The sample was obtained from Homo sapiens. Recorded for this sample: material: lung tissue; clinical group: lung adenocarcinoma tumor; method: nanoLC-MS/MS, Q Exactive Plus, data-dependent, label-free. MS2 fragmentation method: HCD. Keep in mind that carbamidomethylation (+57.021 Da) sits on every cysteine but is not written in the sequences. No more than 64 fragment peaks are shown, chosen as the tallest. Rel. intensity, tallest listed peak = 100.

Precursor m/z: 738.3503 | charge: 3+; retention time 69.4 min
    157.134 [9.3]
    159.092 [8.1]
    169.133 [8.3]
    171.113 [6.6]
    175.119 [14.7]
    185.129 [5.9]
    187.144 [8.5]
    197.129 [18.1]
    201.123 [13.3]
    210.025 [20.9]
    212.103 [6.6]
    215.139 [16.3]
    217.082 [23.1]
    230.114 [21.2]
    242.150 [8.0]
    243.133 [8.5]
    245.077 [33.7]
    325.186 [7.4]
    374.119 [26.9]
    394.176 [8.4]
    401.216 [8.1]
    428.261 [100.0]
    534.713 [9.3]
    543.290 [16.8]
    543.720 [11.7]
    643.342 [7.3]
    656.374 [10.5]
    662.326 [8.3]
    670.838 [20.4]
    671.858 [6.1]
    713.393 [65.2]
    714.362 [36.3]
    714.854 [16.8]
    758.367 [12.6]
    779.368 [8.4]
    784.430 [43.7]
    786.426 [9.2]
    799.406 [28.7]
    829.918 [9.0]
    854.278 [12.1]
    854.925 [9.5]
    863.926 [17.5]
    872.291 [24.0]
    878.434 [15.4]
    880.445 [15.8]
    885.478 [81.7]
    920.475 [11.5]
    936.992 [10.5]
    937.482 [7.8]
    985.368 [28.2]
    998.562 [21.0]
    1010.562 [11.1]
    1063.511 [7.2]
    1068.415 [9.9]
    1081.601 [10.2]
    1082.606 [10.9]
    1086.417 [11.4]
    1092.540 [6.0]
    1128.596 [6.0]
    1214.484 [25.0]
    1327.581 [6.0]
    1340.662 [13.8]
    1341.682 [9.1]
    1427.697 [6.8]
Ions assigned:
| m/z | ion |
|---|---|
| 175.119 | y(1) +R |
| 401.216 | y(3) +PE |
| 643.342 | y(5) +EL |
| 758.367 | y(6) +D |
| 1128.596 | y(9) +ELK |
| 1340.662 | y(11) +PD |
| 670.838 | y(11)^2+ |
| 1427.697 | y(12) +S |
| 714.362 | y(12)^2+ |
| 799.406 | y(14)^2+ +GI |
| 863.926 | y(15)^2+ +E |
| 920.475 | y(16)^2+ +L |
| 245.077 | b(2) +DE |
| 374.119 | b(3) +E |
| 1214.484 | b(11) |
| 1327.581 | b(12) +L |
| 662.326 | y(11)-NH3^2+ |
| 854.925 | y(15)-H2O^2+ |
| 217.082 | a(2) |
Putative IDs: {"DEELEGISPDELKDELPER": "confident"}
Mods: none; Calculated mass: 2212.0383 Da; Precursor mass error: -4.2 ppm; Explained intensity: 29%; Backbone bonds with an ion: 13 of 18; Protein match: Glia maturation factor beta (GMFB, P60983); Location: 46-64; Measured neutral mass: 2212.029 Da; Order taken from the database: D1-E2, G6-I7, P9-D10, E15-L16, P17-E18